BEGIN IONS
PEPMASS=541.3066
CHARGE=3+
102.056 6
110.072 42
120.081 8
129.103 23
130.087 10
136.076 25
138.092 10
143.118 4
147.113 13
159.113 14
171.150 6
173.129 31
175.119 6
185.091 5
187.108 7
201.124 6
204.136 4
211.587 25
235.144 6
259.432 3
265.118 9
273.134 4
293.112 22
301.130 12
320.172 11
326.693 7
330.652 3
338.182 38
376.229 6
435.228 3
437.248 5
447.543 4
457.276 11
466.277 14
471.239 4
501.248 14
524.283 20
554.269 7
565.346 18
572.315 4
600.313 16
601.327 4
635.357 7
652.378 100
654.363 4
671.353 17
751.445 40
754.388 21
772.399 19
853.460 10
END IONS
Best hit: SIHYVATVVSVYRK
Certainty: 99%
Mass error: -0.5 ppm
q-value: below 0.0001
Neutral mass: 1620.898 Da
Stretches of unproven order: S1-I2, Y12-R13
Assigned peaks: 110.07 = imm H | 129.10 = y1-H2O | 130.09 = y1-NH3 | 136.08 = imm Y | 147.11 = y1 | 159.11 = int VS-CO | 173.13 = a2 | 187.11 = int VS | 201.12 = b2 | 273.13 = int HY-CO | 301.13 = int HY | 320.17 = b3-H2O | 326.69 = y5++ | 338.18 = b3 | 376.23 = y6++ | 466.28 = y3 | 471.24 = int HYVA | 501.25 = b4 | 565.35 = y4 | 572.32 = a5 | 600.31 = b5 | 635.36 = y5-NH3 | 652.38 = y5 | 671.35 = b6 | 751.45 = y6 | 754.39 = b7-H2O | 772.40 = b7 | 853.46 = b8-H2O

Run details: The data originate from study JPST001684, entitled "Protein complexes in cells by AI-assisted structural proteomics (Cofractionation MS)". The analysed material came from Bacillus subtilis subsp. subtilis str. 168. Sample conditions: strain: 168. The proteins underwent trypsin digestion. The experiment used Q Exactive as its mass spectrometer.